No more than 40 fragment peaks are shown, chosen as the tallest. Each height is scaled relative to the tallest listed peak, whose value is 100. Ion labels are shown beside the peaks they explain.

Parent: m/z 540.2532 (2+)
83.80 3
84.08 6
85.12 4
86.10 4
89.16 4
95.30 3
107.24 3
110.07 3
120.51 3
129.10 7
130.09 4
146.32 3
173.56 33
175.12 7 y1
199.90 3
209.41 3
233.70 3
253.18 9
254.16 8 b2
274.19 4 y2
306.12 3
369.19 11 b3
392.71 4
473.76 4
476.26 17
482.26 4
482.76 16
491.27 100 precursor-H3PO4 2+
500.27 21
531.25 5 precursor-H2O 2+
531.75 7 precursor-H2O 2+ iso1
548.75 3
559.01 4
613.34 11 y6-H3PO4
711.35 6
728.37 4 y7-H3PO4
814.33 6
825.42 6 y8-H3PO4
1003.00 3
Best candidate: RPDGS(ph)VNVR
Probability correct: 99%
Theoretical neutral mass: 1078.4921 Da
Error: -0.2 ppm
Share of listed intensity explained: 46%
Order not fixed by the main ion series: R1-P2, G4-N7

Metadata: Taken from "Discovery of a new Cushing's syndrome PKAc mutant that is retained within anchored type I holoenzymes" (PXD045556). The study covers Escherichia coli and Homo sapiens. This study characterises a Cushing's syndrome driver mutation in the PKA catalytic subunit (PKAc W196G). These runs measure autophosphorylation of wild-type and W196G PKAc proteins purified from E. coli, comparing tryptic digests of the two forms by quantitative mass spectrometry.